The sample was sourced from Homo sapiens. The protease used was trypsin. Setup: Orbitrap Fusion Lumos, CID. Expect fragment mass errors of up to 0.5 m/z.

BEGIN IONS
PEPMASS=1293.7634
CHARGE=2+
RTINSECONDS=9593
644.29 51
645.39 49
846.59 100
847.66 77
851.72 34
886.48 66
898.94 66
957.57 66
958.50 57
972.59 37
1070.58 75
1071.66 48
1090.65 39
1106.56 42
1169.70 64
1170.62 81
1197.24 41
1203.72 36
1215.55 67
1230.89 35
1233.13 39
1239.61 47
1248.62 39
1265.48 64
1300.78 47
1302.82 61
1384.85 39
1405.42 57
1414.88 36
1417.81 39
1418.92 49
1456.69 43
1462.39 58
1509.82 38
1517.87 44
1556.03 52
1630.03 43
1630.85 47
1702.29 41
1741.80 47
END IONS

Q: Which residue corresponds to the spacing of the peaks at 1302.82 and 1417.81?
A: The observed gap, 114.99, agrees with the residue mass of aspartate (D), 115.03.

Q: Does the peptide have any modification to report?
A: Yes, namely a TMT 6/10/11-plex tag on the N-terminus, a TMT 6/10/11-plex tag on K15 and a TMT 6/10/11-plex tag on K17.

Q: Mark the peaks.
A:
y3: 846.59
b8: 1070.58
b6: 886.48
b7: 957.57
b9: 1169.70
y7: 1302.82
b4: 644.29
b8 isotope: 1071.66
y10 isotope: 1630.85
y10: 1630.03
y5: 1090.65
y8: 1417.81
y13^2: 972.59
y6: 1203.72

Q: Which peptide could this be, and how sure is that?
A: [TMT6plex]-DLADELALVDVIEDK[TMT6plex]LK[TMT6plex], 0.99

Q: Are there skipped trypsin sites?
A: Cleavage was missed after K15, for a total of 1.

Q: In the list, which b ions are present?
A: b4, b6, b7, b8 and b9.

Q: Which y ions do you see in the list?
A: y3, y5, y6, y7, y8, y10 and y13.